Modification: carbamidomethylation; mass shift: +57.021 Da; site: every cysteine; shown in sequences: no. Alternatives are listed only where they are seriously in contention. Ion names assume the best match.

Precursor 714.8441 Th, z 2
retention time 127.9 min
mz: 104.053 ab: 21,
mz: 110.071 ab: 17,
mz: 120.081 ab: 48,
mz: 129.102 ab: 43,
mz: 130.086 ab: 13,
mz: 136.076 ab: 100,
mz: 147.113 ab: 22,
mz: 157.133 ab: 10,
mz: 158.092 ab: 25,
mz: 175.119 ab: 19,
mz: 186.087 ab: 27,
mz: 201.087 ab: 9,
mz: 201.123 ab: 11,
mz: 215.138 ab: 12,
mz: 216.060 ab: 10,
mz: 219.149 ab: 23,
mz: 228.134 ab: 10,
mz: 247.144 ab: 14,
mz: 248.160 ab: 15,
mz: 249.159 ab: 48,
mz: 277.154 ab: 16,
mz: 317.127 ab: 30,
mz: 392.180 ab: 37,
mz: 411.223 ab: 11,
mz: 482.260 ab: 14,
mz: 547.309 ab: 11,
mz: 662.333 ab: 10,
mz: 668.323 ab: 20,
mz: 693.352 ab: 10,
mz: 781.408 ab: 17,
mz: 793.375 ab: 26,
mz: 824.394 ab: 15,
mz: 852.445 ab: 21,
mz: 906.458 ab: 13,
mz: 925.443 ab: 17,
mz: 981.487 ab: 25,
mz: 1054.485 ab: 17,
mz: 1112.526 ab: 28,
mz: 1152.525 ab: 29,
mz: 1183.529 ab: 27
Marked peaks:
104.05,Imm-M
129.10,y1-H2O+
130.09,y1-NH3+
136.08,Imm-Y
147.11,y1+
201.09,internal AE
201.12,internal VT
248.16,y2+
249.16,a2+
277.15,b2+
392.18,b3+
547.31,y5+
662.33,y6+
793.38,y7+
906.46,y8+
1152.53,y10+
Rank 1: YLDMIMDAEVTK, probability 0.99
Elemental formula: C62H101N13O21S2; Precursor error: +4.2 ppm; Cleavages seen: 8 of 11; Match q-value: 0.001

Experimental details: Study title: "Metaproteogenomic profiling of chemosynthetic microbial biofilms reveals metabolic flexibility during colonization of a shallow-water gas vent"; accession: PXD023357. Sample details: organism: microbial mat metagenome (Epsilon- and Gammaproteobacteria); material: filamentous microbial biofilm; setting: shallow-water marine gas vent, about 3 m depth; extract: total protein, Laemmli buffer and urea, in-gel trypsin digest; method: label-free nanoLC-MS/MS, C18, Q Exactive HF, data-dependent acquisition. For digestion, trypsin was used.